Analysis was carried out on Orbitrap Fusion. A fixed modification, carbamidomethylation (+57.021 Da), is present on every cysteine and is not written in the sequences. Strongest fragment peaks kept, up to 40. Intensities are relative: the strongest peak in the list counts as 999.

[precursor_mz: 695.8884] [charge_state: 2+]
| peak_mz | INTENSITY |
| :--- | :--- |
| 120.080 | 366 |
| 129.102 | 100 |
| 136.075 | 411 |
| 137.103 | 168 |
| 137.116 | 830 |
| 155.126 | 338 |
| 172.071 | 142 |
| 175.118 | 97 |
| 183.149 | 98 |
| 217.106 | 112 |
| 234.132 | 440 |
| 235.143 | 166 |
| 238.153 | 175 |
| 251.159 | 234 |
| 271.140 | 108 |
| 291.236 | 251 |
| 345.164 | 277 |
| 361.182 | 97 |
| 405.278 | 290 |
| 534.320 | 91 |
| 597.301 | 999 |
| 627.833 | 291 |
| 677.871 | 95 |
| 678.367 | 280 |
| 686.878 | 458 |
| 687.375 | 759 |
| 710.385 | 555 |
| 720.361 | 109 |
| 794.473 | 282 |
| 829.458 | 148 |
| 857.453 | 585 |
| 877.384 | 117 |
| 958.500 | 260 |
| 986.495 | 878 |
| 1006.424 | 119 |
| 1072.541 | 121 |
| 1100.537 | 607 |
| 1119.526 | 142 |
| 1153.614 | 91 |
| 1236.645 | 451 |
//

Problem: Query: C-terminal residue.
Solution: Lysine, written K.

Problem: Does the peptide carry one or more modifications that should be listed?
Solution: Yes, the peptide bears a heavy SILAC label on R1, a heavy SILAC label on K10 and a heavy SILAC label on K11.

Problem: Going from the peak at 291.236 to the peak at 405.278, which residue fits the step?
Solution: The spacing comes out at 114.042. That corresponds to asparagine (N), residue mass 114.043.

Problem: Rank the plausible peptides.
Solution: R(+10)APFDLFENK(+8)K(+8)
Assignment confidence: secure
Alternatives: none

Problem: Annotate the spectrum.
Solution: 120.08 is immonium F, 137.12 is y1-H2O, 155.13 is y1, 238.15 is b2, 251.16 is int(NK(+8)), 291.24 is y2, 405.28 is y3, 534.32 is y4, 597.30 is b5, 686.88 is p-H2O 2+, 687.38 is p-NH3 2+, 710.39 is b6, 794.47 is y6, 829.46 is a7, 857.45 is b7, 958.50 is a8, 986.50 is b8, 1072.54 is a9, 1100.54 is b9, 1153.61 is y9, 1236.65 is b10

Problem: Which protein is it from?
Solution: Heat shock protein HSP 90-beta (HSP90AB1, P08238), residues 338 to 348; it is shared, with other genes numbering 1.

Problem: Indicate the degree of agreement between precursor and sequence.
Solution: The calculated m/z is 695.8880, so the error is +0.5 ppm.